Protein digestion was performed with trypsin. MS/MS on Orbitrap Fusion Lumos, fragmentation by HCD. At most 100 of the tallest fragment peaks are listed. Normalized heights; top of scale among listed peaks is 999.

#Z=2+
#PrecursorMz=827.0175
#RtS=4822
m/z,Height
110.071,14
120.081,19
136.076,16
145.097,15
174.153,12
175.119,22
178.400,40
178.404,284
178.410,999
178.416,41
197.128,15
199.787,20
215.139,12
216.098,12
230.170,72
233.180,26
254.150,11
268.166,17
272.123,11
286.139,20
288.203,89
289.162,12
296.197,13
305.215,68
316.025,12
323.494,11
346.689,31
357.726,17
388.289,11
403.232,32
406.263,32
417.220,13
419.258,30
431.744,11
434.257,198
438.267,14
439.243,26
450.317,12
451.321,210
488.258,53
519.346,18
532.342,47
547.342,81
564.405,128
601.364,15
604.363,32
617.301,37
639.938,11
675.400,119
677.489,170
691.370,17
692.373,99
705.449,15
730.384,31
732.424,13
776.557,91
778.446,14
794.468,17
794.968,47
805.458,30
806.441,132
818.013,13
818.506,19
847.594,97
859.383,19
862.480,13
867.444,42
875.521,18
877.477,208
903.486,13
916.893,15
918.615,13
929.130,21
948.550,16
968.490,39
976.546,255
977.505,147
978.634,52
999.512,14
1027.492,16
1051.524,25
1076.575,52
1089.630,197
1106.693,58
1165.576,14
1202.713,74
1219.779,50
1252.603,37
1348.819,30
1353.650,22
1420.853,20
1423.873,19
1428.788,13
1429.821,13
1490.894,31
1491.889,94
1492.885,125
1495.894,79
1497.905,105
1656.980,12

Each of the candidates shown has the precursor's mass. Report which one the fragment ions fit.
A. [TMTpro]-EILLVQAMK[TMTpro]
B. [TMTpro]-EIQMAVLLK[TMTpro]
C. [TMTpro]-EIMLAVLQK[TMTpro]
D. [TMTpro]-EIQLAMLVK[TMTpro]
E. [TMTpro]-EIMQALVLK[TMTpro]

Answer: B ([TMTpro]-EIQMAVLLK[TMTpro]). For the b and y ions, the match counts are 6 for A, 16 for B, 6 for C, 8 for D and 12 for E.

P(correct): 99%
Interpreted peaks:
- y(1), 451.321
- y(2), 564.405
- y(3), 677.489
- y(4), 776.557
- y(5), 847.594
- y(6), 978.634
- y(7), 1106.693
- y(8), 1219.779
- b(1), 434.257
- b(2), 547.342
- b(3), 675.400
- b(4), 806.441
- b(5), 877.477
- b(6), 976.546
- b(7), 1089.630
- b(8), 1202.713
- a(1), 406.263
- a(2), 519.346
- a(4), 778.446
- a(6), 948.550
- prec-H2O++, 818.013
- prec-NH3++, 818.506
- intact tag, 305.215